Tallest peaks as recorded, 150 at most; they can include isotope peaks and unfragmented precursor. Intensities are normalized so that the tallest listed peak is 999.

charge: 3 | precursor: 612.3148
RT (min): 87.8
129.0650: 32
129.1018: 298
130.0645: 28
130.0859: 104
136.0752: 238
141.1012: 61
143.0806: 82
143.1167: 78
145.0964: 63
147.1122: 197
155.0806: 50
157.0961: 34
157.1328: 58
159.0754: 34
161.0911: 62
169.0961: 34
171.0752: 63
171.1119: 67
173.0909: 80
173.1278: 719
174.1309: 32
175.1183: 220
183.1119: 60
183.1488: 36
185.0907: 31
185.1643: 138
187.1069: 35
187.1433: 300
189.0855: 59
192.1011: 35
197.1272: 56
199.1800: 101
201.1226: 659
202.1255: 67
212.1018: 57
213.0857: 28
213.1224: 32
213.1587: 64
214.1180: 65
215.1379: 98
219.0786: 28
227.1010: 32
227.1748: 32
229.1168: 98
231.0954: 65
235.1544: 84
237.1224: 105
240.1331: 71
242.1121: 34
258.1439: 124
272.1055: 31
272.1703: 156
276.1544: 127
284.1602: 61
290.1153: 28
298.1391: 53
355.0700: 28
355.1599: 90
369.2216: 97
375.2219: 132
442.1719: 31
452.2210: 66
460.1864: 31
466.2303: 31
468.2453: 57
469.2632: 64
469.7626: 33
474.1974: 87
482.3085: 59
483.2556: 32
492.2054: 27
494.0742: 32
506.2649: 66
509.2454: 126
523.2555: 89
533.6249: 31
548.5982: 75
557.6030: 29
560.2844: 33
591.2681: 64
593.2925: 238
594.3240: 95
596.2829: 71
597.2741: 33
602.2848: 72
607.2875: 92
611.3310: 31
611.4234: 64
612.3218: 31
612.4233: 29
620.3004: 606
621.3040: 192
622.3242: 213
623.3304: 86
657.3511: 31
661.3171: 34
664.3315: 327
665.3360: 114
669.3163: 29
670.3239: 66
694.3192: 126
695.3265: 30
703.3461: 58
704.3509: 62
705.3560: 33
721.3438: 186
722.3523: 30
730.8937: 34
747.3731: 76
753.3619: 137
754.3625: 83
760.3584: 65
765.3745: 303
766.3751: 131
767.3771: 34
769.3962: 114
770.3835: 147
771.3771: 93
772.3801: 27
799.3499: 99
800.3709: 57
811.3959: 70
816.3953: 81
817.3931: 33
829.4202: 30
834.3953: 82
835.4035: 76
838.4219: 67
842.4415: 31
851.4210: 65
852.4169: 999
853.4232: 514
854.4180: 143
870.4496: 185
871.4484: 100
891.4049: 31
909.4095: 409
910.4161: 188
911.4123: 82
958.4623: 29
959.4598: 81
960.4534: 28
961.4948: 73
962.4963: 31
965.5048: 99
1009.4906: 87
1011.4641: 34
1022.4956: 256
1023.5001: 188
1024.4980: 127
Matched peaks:
129.1018  y1-H2O+
130.0859  y1-NH3+
147.1122  y1+
214.1180  b2+
258.1439  y2-H2O+
272.1055  internal ASM-H2O
276.1544  y2+
290.1153  internal ASM
298.1391  b3-NH3+
375.2219  y3+
452.2210  b4+
483.2556  y9++
506.2649  y4+
509.2454  b5+
593.2925  y5+
622.3242  b6+
623.3304  b6+ iso1
664.3315  y6+
665.3360  y6+ iso1
747.3731  y7-H2O+
765.3745  y7+
766.3751  y7+ iso1
767.3771  y7+ iso2
769.3962  b7+
771.3771  b15-H2O++
834.3953  y8-H2O+
835.4035  y8-H2O+ iso1
852.4169  y8+
853.4232  y8+ iso1
870.4496  b8+
871.4484  b8+ iso1
965.5048  y9+
First choice: VNTHGIFTISTASMVEK (99%)
Theoretical neutral mass: 1833.9295 Da; Share of listed intensity explained: 33%; Bonds covered: 14 of 16; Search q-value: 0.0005; Species: Homo sapiens; Neutral mass: 1833.923 Da

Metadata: The sample originates from Homo sapiens. Brain homogenised, sarkosyl-insoluble fraction isolated, FASP digestion with trypsin, C18 desalting; nanoLC (120 min gradient, C18) on Q Exactive, label-free DDA with HCD. Experimental condition: material: brain tissue, Brodmann area 39; extract: sarkosyl-insoluble fraction; clinical group: corticobasal degeneration. The peptides result from digestion with trypsin. Acquisition: HCD on Q Exactive HF.